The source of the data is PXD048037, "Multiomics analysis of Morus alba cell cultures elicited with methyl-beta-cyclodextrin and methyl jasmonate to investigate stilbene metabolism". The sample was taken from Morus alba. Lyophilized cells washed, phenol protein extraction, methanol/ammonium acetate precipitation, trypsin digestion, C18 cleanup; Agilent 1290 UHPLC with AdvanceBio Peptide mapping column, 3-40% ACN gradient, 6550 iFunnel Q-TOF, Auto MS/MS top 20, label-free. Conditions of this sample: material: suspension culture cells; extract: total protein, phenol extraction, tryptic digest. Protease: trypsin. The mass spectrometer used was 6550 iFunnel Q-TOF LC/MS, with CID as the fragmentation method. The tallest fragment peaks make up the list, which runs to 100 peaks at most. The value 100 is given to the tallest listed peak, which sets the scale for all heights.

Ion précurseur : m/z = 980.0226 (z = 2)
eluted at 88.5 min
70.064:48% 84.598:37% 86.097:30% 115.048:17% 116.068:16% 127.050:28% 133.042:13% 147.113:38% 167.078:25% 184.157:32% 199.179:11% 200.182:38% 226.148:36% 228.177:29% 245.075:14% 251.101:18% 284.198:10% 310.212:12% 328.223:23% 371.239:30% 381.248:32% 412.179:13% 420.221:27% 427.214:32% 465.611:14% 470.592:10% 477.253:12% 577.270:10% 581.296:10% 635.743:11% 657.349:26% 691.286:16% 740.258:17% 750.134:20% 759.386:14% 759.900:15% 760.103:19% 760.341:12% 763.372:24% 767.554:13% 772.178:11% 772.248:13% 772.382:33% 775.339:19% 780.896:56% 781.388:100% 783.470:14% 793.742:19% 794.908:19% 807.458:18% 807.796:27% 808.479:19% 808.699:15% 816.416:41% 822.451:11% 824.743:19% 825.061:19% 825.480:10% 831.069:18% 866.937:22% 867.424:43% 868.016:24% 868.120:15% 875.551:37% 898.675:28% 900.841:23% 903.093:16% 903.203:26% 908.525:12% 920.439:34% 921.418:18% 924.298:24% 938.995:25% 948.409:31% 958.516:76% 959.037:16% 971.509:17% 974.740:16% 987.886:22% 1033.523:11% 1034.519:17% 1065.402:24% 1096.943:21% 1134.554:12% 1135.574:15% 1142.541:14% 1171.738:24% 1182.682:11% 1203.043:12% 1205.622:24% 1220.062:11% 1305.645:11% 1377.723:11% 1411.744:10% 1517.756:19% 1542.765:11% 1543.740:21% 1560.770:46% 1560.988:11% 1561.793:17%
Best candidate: LITAPSAK(+43.01)TLGEWAGLC(+57.02)K
How sure: 90%
Error: +0.6 ppm
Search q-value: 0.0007
Order taken from the database: P5-A7, G11-W13, L16-C17
Assigned peaks:
m/z 70.064: immonium P
m/z 86.097: immonium L/I
m/z 133.042: immonium C(cam)
m/z 147.113: y1
m/z 199.179: a2
m/z 310.212: b3-H2O
m/z 328.223: b3
m/z 381.248: b4-H2O
m/z 420.221: y3
m/z 477.253: y4
m/z 772.382: y14-NH3++
m/z 780.896: y14++
m/z 807.458: b8-H2O
m/z 816.416: y15++
m/z 825.480: b8
m/z 866.937: y16++
m/z 908.525: b9-H2O
m/z 920.439: y8
m/z 971.509: p-NH3++
m/z 1033.523: y9
m/z 1134.554: y10
m/z 1305.645: y11
m/z 1411.744: b13
m/z 1542.765: y14-H2O
m/z 1543.740: y14-NH3
m/z 1560.770: y14